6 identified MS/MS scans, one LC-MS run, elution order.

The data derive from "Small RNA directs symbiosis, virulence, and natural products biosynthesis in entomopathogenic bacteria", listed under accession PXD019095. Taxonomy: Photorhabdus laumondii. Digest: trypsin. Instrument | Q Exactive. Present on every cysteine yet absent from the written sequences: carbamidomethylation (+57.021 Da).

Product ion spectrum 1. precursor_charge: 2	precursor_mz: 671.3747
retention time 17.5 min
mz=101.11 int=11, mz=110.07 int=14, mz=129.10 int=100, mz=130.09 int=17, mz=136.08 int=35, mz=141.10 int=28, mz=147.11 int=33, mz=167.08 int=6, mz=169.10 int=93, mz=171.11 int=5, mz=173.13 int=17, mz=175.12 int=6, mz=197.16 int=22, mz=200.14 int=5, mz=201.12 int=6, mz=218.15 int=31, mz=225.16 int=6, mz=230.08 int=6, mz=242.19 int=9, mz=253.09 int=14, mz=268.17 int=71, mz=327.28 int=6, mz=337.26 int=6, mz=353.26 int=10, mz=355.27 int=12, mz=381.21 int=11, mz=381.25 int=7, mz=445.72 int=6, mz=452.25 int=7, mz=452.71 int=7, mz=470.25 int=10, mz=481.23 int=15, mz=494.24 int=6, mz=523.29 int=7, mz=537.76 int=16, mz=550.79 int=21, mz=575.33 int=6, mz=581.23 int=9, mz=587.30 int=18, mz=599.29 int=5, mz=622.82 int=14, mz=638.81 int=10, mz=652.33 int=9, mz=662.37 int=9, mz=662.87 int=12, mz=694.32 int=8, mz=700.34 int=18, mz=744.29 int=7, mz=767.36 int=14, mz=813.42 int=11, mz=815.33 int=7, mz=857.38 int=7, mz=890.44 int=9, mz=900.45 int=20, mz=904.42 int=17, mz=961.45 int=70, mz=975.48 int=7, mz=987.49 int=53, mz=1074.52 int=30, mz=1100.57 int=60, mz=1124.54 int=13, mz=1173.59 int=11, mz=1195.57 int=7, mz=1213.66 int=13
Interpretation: KIISSLTEHASR
P(correct): 0.90
Modifications: none | Precursor mass error: -4.7 ppm | Organism: Photorhabdus laumondii | Neutral mass: 1340.735 Da | Order not fixed by the main ion series: H9-S11
Assigned peaks:
175.12 y1
470.25 y4
599.29 y5
700.34 y6
813.42 y7
900.45 y8
987.49 y9
494.24 y9++
1100.57 y10
550.79 y10++
1213.66 y11
242.19 b2
355.27 b3
225.16 b2-NH3
337.26 b3-H2O
101.11 a1
327.28 a3
662.37 parent-H2O++
662.87 parent-NH3++
110.07 H immonium

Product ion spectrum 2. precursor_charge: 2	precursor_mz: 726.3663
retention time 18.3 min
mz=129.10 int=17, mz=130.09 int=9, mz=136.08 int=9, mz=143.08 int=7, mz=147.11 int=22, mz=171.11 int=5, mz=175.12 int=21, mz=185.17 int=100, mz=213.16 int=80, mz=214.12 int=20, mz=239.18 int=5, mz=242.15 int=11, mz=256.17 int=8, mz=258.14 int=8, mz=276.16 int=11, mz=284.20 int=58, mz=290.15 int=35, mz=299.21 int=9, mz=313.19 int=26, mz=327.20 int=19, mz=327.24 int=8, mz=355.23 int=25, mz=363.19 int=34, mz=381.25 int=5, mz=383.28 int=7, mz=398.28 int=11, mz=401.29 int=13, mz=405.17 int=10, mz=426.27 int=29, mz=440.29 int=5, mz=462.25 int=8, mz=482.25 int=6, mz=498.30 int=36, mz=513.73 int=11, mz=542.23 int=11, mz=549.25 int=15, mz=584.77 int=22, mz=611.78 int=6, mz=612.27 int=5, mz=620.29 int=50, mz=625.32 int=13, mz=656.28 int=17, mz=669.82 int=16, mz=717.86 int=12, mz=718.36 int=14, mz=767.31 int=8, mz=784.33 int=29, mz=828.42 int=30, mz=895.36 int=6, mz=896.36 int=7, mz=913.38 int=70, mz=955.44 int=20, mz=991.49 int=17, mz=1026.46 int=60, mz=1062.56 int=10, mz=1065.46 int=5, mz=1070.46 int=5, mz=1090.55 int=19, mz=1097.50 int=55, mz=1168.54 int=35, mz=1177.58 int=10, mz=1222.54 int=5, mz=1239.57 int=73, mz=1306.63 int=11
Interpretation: IVAAAIEQNHDDR
P(correct): 0.99
Modifications: none | Precursor mass error: +1.1 ppm | Organism: Photorhabdus laumondii | Neutral mass: 1450.718 Da | Order not fixed by the main ion series: none
Assigned peaks:
175.12 y1
290.15 y2
405.17 y3
542.23 y4
656.28 y5
784.33 y6
913.38 y7
1026.46 y8
513.73 y8++
1097.50 y9
549.25 y9++
1168.54 y10
584.77 y10++
1239.57 y11
620.29 y11++
669.82 y12++
213.16 b2
284.20 b3
355.23 b4
426.27 b5
767.31 y6-NH3
895.36 y7-H2O
896.36 y7-NH3
1222.54 y11-NH3
611.78 y11-NH3++
185.17 a2
327.24 a4
398.28 a5
143.08 int(AA)
171.11 int(VA)
214.12 int(AAA)
242.15 int(VAA)
256.17 int(AAI)
313.19 int(VAAA)
327.20 int(AAAI)
612.27 y11-NH3++ iso1

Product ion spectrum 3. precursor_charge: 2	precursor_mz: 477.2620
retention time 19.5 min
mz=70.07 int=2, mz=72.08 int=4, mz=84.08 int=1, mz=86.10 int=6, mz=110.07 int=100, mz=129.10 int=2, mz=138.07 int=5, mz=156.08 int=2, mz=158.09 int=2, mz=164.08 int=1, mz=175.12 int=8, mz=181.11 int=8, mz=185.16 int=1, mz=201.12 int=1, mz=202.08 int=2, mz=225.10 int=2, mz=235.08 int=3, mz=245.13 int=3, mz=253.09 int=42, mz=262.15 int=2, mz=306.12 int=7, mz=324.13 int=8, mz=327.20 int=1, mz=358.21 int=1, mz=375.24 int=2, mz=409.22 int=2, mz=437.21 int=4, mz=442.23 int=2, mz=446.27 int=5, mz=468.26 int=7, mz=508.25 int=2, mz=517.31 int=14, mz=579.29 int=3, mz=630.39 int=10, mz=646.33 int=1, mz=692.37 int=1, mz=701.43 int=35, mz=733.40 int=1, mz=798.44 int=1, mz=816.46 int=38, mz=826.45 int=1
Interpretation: HDALAAISR
P(correct): 0.99
Modifications: none | Precursor mass error: +0.4 ppm | Organism: Photorhabdus laumondii | Neutral mass: 952.509 Da | Order not fixed by the main ion series: none
Assigned peaks:
175.12 y1
262.15 y2
375.24 y3
446.27 y4
517.31 y5
630.39 y6
701.43 y7
816.46 y8
253.09 b2
324.13 b3
437.21 b4
508.25 b5
579.29 b6
692.37 b7
158.09 y1-NH3
245.13 y2-NH3
358.21 y3-NH3
235.08 b2-H2O
306.12 b3-H2O
225.10 a2
409.22 a4
468.26 parent-H2O++
201.12 int(IS)
327.20 int(ALAA)
86.10 L/I immonium
110.07 H immonium

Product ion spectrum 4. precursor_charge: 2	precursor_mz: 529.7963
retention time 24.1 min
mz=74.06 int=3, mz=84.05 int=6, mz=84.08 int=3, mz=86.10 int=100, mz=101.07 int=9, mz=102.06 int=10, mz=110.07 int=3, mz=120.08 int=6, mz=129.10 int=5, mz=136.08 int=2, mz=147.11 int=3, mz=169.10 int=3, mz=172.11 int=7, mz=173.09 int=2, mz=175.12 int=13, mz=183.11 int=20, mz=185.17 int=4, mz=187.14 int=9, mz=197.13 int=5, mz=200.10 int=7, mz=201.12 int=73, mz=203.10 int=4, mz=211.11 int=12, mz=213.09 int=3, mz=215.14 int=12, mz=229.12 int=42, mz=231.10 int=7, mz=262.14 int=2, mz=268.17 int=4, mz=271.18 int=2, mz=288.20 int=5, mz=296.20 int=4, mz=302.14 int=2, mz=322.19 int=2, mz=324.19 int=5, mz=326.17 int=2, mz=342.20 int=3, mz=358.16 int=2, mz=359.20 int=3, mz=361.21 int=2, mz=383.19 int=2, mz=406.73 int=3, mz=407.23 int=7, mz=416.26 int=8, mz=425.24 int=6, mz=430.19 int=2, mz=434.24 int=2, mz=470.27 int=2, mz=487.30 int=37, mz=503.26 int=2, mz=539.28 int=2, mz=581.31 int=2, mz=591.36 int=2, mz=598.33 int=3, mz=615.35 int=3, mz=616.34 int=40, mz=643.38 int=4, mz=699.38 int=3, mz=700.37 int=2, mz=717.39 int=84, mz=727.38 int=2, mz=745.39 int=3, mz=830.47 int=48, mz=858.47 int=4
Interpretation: EVITEAQIR
P(correct): 0.99
Modifications: none | Precursor mass error: +1.2 ppm | Organism: Photorhabdus laumondii | Neutral mass: 1057.578 Da | Order not fixed by the main ion series: E1-V2
Assigned peaks:
175.12 y1
288.20 y2
416.26 y3
487.30 y4
616.34 y5
717.39 y6
359.20 y6++
830.47 y7
229.12 b2
342.20 b3
271.18 y2-NH3
470.27 y4-NH3
598.33 y5-H2O
699.38 y6-H2O
700.37 y6-NH3
406.73 y7-H2O++
407.23 y7-NH3++
211.11 b2-H2O
324.19 b3-H2O
425.24 b4-H2O
102.06 a1
201.12 a2
172.11 int(AQ-CO)
187.14 int(IT-CO)
197.13 int(IT-H2O)
200.10 int(AQ)
203.10 int(TE-CO)
213.09 int(TE-H2O)
215.14 int(IT)
231.10 int(TE)
302.14 int(TEA)
430.19 int(TEAQ)
74.06 T immonium
84.05 E-H2O immonium
86.10 L/I immonium
101.07 Q immonium

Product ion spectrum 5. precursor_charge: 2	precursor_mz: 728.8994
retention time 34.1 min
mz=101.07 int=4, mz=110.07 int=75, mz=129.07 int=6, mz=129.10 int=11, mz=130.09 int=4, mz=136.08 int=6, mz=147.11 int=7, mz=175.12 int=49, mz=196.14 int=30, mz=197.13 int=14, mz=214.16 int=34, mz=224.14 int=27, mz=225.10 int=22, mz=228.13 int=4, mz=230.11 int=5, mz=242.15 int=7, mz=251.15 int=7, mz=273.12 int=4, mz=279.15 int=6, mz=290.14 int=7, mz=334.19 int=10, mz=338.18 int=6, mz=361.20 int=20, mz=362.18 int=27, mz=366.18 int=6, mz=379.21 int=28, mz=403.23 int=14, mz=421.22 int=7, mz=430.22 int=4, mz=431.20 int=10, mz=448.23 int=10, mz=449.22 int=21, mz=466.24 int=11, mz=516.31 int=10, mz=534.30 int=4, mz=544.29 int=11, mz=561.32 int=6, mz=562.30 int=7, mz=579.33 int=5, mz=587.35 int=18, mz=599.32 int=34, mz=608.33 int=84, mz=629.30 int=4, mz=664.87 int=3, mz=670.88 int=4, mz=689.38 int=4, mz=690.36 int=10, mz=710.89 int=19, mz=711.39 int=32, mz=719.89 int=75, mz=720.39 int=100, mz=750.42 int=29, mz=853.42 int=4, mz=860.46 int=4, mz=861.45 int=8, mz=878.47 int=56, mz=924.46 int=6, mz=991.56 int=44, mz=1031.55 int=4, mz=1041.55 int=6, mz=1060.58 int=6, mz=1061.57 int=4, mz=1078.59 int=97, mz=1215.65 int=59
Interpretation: QIHSIQYAIIDR
P(correct): 0.99
Modifications: none | Precursor mass error: +0.6 ppm | Organism: Photorhabdus laumondii | Neutral mass: 1455.784 Da | Order not fixed by the main ion series: none
Assigned peaks:
175.12 y1
290.14 y2
403.23 y3
516.31 y4
587.35 y5
750.42 y6
878.47 y7
991.56 y8
1078.59 y9
1215.65 y10
608.33 y10++
664.87 y11++
242.15 b2
379.21 b3
466.24 b4
579.33 b5
273.12 y2-NH3
860.46 y7-H2O
861.45 y7-NH3
1060.58 y9-H2O
1061.57 y9-NH3
599.32 y10-H2O++
224.14 b2-H2O
361.20 b3-H2O
362.18 b3-NH3
448.23 b4-H2O
449.22 b4-NH3
561.32 b5-H2O
562.30 b5-NH3
689.38 b6-H2O
690.36 b6-NH3
853.42 b7-NH3
924.46 b8-NH3
101.07 a1
214.16 a2
719.89 parent-H2O++
720.39 parent-NH3++
225.10 int(HS)
251.15 int(IH)
338.18 int(IHS)
110.07 H immonium
136.08 Y immonium

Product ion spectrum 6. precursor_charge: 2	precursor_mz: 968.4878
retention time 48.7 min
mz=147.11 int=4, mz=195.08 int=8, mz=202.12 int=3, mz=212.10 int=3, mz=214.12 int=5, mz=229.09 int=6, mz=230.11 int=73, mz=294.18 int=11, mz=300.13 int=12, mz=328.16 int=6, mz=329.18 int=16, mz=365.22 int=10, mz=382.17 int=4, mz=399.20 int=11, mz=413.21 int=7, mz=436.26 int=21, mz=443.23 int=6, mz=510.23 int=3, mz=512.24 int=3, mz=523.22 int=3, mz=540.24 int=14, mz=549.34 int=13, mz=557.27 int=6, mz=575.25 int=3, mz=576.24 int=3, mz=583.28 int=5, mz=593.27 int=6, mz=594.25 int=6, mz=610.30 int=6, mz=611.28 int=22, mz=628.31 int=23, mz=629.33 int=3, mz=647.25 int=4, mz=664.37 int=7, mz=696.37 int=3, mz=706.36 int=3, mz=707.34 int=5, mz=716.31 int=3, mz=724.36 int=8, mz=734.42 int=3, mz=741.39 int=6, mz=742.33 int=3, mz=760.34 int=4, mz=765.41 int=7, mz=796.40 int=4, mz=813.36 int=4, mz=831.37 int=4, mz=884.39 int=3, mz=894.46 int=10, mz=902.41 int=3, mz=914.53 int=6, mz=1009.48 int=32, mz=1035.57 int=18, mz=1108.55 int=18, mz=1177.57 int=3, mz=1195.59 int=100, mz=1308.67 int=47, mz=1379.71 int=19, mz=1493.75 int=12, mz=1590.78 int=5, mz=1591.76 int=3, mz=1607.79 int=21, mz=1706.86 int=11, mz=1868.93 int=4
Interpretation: TQVNNAISVDETDIAAFK
P(correct): 0.99
Modifications: none | Precursor mass error: +1.3 ppm | Organism: Photorhabdus laumondii | Neutral mass: 1934.961 Da | Order not fixed by the main ion series: T1-Q2
Assigned peaks:
147.11 y1
294.18 y2
365.22 y3
436.26 y4
549.34 y5
664.37 y6
765.41 y7
894.46 y8
1009.48 y9
1108.55 y10
1195.59 y11
1308.67 y12
1379.71 y13
1493.75 y14
1607.79 y15
1706.86 y16
230.11 b2
329.18 b3
443.23 b4
557.27 b5
628.31 b6
741.39 b7
1177.57 y11-H2O
1590.78 y15-NH3
212.10 b2-H2O
540.24 b5-NH3
610.30 b6-H2O
611.28 b6-NH3
724.36 b7-NH3
202.12 a2
214.12 int(VN)
229.09 int(NN)
300.13 int(NNA)
328.16 int(VNN)
399.20 int(VNNA)
413.21 int(NNAI)
1591.76 y15-NH3 iso1